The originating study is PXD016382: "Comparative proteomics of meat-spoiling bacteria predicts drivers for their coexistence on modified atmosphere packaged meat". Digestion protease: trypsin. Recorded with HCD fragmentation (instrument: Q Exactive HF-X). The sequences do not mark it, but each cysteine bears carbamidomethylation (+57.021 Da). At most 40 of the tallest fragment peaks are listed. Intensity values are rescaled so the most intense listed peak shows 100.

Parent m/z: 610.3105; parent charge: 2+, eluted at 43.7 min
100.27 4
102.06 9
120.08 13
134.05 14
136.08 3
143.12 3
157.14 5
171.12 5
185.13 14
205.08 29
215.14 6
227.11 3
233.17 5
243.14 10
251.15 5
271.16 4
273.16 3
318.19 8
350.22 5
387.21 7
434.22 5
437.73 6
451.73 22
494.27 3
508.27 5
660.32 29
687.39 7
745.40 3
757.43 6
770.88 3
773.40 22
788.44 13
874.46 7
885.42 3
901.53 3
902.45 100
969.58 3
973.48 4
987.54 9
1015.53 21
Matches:
1. NRYPEIELAD, high
PTMs: none
Precursor mass error: +15.1 ppm
Matched intensity: 76%
Bonds covered: 7 of 9
Protein: Lipid II isoglutaminyl synthase (glutamine-hydrolyzing) subunit GatD (gatD, A0AAW8R8M7)
Measured neutral mass: 1218.606 Da
Order not fixed by the main ion series: N1-R2, P4-E5
Peak annotations: 102.06 is imm. E, 134.05 is y1, 136.08 is imm. Y, 157.14 is LA-CO internal, 185.13 is LA internal, 205.08 is y2, 215.14 is EI-CO internal, 227.11 is PE internal, 243.14 is EI internal, 271.16 is b2, 387.21 is b6++, 434.22 is b3, 451.73 is b7++, 508.27 is b8++, 660.32 is b5, 773.40 is b6, 874.46 is a7, 885.42 is b7-NH3, 902.45 is b7, 987.54 is a8, 1015.53 is b8
Probable co-eluting peptide: VAFITGAGQGIGK, charge 2, m/z 609.85; its peaks: 171.12 is b2, 318.19 is b3, 687.39 is y8, 788.44 is y9, 901.53 is y10